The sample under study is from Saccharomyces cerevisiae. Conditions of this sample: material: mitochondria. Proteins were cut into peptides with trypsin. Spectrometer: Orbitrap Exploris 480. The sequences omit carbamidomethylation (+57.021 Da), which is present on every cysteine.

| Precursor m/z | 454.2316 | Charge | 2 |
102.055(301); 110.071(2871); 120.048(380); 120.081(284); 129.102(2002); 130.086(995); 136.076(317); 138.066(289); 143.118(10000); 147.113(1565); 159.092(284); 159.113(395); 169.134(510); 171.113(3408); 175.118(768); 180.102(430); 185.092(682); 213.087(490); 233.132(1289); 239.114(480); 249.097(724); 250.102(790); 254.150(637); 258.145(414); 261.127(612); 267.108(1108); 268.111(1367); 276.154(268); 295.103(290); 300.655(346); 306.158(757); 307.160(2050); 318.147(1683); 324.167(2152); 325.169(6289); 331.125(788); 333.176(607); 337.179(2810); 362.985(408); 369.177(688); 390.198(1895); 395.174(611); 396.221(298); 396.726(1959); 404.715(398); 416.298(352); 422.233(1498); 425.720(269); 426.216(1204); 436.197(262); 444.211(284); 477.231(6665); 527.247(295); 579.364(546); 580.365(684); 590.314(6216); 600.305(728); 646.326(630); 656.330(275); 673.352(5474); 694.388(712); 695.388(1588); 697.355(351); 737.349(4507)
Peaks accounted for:
  102.055 Imm-E
  129.102 y1-H2O+
  130.086 y1-NH3+
  143.118 a2+
  147.113 y1+
  171.113 b2+
  233.132 internal-LM(ox)-CO
  254.150 b3-CH4SO+
  258.145 y2-H2O+
  261.127 internal-LM(ox)
  276.154 y2+
  318.147 b3+
  331.125 internal-SGGE
  333.176 y3+
  337.179 y7-CH4SO++
  369.177 y7++
  390.198 y4+
  422.233 p-CH4SO++
  425.720 y8++
  477.231 y5+
  590.314 y6+
  673.352 y7-CH4SO+
  697.355 b8-CH4SO+
  737.349 y7+
ID: GLM(ox)ISGGEK
Probability: 99%
Alternatives: none
Elemental formula: C37H66N10O14S; Calculated mass: 906.4481 Da; Explained intensity: 61%; Backbone bonds with an ion: 8 of 8; Protein match: Iron-sulfur clusters transporter ATM1, mitochondrial (ATM1, P40416); Residues: 570-578; Taxon: Saccharomyces cerevisiae; Observed mass: 906.449 Da; Order taken from the database: none